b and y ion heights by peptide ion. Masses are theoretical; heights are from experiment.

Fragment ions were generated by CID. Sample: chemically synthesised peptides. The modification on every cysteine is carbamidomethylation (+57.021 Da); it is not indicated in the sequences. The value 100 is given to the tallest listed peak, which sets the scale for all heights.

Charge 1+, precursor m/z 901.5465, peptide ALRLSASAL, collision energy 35
341.230	42	b3
454.314	17	b4
541.346	12	b5
561.324	4	y6
612.383	21	b6
699.415	33	b7
717.425	54	y7
770.452	100	b8
830.509	8	y8

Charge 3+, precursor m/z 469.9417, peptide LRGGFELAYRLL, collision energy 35
201.147	1	y3(2+)
245.186	2	y2
270.192	1	b2
282.679	5	y4(2+)
318.197	21	y5(2+)
330.677	8	b6(2+)
374.739	24	y6(2+)
384.235	2	b4
387.219	45	b7(2+)
401.287	11	y3
422.737	84	b8(2+)
439.261	88	y7(2+)
504.269	8	b9(2+)
531.304	2	b5
564.350	100	y4
582.320	14	b10(2+)
635.388	46	y5
638.862	29	b11(2+)
647.867	1	y11(2+)
660.346	27	b6
748.472	6	y6
773.430	15	b7
844.468	2	b8

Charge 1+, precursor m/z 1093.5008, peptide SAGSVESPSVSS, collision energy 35
476.235	34	y5
563.267	37	y6
618.273	8	b7
692.310	8	y7
715.326	5	b8
791.378	2	y8
802.358	9	b9
878.410	3	y9
901.426	100	b10
935.432	24	y10
988.458	67	b11
1006.469	4	y11

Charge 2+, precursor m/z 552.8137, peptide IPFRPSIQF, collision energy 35
166.086	4	y1
211.144	3	b2
294.145	6	y2
358.213	3	b3
406.245	2	b7(2+)
447.745	2	y7(2+)
470.274	100	b8(2+)
496.272	83	y8(2+)
514.314	11	b4
591.314	10	y5
698.398	7	b6
747.415	4	y6
811.482	25	b7
894.483	13	y7
939.541	12	b8
991.536	9	y8

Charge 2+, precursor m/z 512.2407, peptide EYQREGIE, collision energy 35
148.060	11	y1
261.145	6	y2
293.113	2	b2
318.166	3	y3
366.188	2	y6(2+)
382.172	2	b6(2+)
421.172	6	b3
438.714	50	b7(2+)
447.209	100	y4
577.273	2	b4
603.310	12	y5
706.315	2	b5
731.368	6	y6
763.337	3	b6
876.421	11	b7

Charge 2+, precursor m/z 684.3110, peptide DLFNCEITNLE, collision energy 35
229.118	3	b2
261.145	19	y2
375.187	10	y3
376.187	9	b3
476.235	69	y4
490.230	7	b4
589.319	27	y5
650.260	14	b5
718.362	13	y6
779.303	27	b6
878.392	13	y7
892.387	100	b7
992.435	17	y8
993.435	30	b8
1107.478	50	b9
1139.504	1	y9
1220.562	46	b10

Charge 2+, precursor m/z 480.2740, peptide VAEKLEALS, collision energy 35
171.113	8	b2
219.134	7	y2
290.171	3	y3
300.155	3	b3
371.211	5	b7(2+)
395.221	1	y7(2+)
419.214	6	y4
428.250	100	b4
430.740	2	y8(2+)
532.298	2	y5
541.334	4	b5
660.393	5	y6
670.377	12	b6
741.414	37	b7
789.435	28	y7
854.498	29	b8
860.472	5	y8

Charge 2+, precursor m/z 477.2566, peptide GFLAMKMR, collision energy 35
175.119	12	y1
205.097	21	b2
283.151	3	y4(2+)
306.159	17	y2
318.181	45	b3
375.212	100	y6(2+)
389.218	13	b4
390.201	4	b7(2+)
434.254	30	y3
448.746	22	y7(2+)
520.259	7	b5
565.295	58	y4
636.332	87	y5
648.354	2	b6
749.416	30	y6
779.394	9	b7

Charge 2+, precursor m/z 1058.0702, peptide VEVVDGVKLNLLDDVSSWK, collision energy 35
328.187	9	b3
333.192	8	y2
420.224	10	y3
427.255	4	b4
470.279	4	b9(2+)
507.256	28	y4
542.282	10	b5
583.843	4	b11(2+)
588.798	3	y10(2+)
599.304	22	b6
606.325	40	y5
640.385	1	b12(2+)
697.898	5	b13(2+)
698.372	20	b7
709.388	14	y12(2+)
721.352	59	y6
755.412	9	b14(2+)
758.922	2	y13(2+)
787.433	62	y14(2+)
804.946	1	b15(2+)
826.467	7	b8
836.378	40	y7
844.946	12	y15(2+)
848.462	2	b16(2+)
891.978	2	b17(2+)
894.481	28	y16(2+)
939.551	35	b9
944.015	75	y17(2+)
949.463	41	y8
1008.536	10	y18(2+)
1062.547	9	y9
1166.678	16	b11
1176.589	83	y10
1279.762	11	b12
1289.674	100	y11
1394.789	46	b13
1417.769	97	y12
1509.816	35	b14
1516.837	9	y13
1573.858	64	y14
1608.884	13	b15
1688.885	24	y15
1695.916	6	b16
1782.948	6	b17
1787.954	5	y16
1969.028	2	b18

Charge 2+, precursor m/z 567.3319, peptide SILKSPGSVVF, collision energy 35
166.086	6	y1
201.123	18	b2
265.155	37	y2
313.697	2	b6(2+)
314.207	10	b3
364.223	2	y3
435.258	47	b9(2+)
442.302	8	b4
451.255	3	y4
467.274	23	y9(2+)
484.792	90	b10(2+)
508.277	2	y5
523.816	3	y10(2+)
529.334	14	b5
605.329	15	y6
626.387	2	b6
683.409	2	b7
692.361	14	y7
770.441	6	b8
820.456	17	y8
869.509	100	b9
933.540	46	y9
968.578	17	b10

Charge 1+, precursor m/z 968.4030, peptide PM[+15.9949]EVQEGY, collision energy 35
368.145	3	y3
374.138	38	b3
473.206	72	b4
496.204	15	y4
595.272	8	y5
601.265	54	b5
724.315	11	y6
730.308	100	b6
787.329	35	b7
871.350	4	y7